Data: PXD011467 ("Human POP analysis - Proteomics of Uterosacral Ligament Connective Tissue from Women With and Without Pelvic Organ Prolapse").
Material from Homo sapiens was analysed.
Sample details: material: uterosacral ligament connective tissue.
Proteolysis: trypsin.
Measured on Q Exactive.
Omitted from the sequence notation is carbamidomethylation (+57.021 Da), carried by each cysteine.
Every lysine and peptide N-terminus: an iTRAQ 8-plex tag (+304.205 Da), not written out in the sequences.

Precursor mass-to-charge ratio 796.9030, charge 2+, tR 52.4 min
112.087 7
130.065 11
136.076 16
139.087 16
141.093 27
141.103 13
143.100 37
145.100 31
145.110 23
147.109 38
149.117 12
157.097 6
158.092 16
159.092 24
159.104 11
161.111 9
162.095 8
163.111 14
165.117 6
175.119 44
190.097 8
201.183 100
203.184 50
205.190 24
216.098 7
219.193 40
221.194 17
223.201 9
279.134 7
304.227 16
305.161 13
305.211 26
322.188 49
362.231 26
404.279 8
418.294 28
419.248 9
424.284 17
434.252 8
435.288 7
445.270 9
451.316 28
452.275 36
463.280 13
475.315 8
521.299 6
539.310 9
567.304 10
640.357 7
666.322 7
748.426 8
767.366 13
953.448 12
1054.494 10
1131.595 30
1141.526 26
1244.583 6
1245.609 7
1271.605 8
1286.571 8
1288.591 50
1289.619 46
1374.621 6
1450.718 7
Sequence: FSTWTNTEFR - near certain
Precursor error: -1.5 ppm; Explained intensity: 27%; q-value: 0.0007; Protein match: Epoxide hydrolase 1 (EPHX1, P07099); Protein positions: 329-338; Protein's organism: Homo sapiens; Measured neutral mass: 1591.791 Da; Stretches of unproven order: N6-E8
Labelled peaks:
112.09	imm(R-NH3)
158.09	y1-NH3
159.09	imm(W)
175.12	y1
305.16	y2-NH3
305.21	whole tag
322.19	y2
424.28	a1
452.28	b1
521.30	b2-H2O
539.31	b2
640.36	b3
666.32	y5
767.37	y6
953.45	y7
1054.49	y8
1141.53	y9
1271.61	b8